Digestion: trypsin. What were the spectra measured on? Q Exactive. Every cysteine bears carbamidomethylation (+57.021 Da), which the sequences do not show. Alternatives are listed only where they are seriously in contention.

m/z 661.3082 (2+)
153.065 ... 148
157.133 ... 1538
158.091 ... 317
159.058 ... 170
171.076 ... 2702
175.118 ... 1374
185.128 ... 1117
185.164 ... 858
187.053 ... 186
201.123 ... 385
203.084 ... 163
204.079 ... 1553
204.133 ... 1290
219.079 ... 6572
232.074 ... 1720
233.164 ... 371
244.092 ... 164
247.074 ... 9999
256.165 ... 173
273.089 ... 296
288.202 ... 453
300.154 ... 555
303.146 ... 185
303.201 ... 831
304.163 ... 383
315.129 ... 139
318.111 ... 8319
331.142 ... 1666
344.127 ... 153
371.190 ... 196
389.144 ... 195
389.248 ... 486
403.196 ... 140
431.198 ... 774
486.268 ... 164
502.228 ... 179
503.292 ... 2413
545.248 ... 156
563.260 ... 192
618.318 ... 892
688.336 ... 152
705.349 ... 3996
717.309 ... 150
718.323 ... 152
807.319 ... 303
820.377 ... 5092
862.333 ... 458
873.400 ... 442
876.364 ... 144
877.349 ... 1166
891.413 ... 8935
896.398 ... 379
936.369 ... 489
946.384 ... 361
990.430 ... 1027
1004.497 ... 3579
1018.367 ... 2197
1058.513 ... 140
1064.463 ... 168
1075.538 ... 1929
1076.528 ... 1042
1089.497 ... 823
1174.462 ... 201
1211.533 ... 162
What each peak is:
157.133,internal-AL-CO
158.091,y1-NH3
175.118,y1
185.128,internal-AL
203.084,internal-MA
219.079,a2
247.074,b2
256.165,internal-ALA
288.202,y2
300.154,internal-LAD
318.111,b3
371.190,internal-ALAD
389.248,y3
431.198,b4
486.268,y4-NH3
502.228,b5
503.292,y4
618.318,y5
705.349,y6
820.377,y7
873.400,y8-H2O
891.413,y8
1004.497,y9
1058.513,y10-NH3
1075.538,y10
Proposed sequence: DMALADSDNTIR
Confidence in the match: secure
Chemical formula: C52H88N16O22S
Calculated mass: 1320.5980 Da
Error: +2.9 ppm
Matched intensity: 72%
Precursor neutral mass: 1320.602 Da